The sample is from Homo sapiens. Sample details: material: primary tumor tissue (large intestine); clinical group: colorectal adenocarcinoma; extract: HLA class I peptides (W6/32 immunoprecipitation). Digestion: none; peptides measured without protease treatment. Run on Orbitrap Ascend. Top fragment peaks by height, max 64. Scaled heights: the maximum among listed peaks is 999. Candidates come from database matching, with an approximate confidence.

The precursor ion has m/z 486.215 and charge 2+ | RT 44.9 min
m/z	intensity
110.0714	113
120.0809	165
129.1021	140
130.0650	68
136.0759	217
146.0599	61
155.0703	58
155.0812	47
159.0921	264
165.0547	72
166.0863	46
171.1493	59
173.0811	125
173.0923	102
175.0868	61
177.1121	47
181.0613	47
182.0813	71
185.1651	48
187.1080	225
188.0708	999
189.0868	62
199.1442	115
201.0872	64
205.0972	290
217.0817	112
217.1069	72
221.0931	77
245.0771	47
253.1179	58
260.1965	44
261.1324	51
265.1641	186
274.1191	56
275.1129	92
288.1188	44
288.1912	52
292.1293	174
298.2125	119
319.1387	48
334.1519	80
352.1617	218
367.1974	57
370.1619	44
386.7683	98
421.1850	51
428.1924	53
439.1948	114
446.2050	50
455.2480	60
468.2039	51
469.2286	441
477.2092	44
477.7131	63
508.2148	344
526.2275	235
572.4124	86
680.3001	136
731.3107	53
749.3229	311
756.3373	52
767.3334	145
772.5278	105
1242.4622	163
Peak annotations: 205.0972 is y1, 292.1293 is y2, 446.2050 is y4, 352.1617 is b3, 439.1948 is b4, 526.2275 is b5, 680.3001 is b7, 767.3334 is b8, 274.1191 is y2-H2O, 428.1924 is y4-H2O, 370.1619 is y7-H2O++, 334.1519 is b3-H2O, 421.1850 is b4-H2O, 508.2148 is b5-H2O, 749.3229 is b8-H2O, 187.1080 is a2, 477.2092 is precursor-H2O++, 110.0714 is immonium H, 159.0921 is immonium W
Potential peptides: {"DVHSSPGSW": "99%"}
Modifications: none; Calculated mass: 970.4145 Da; Matched intensity: 38%; Backbone bonds with an ion: 5 of 8; Protein match: Transcription factor Sp9 (SP9, P0CG40); Residues: 182-190; Precursor neutral mass: 970.415 Da; Residues the ladder does not order: D1-H3, P6-G7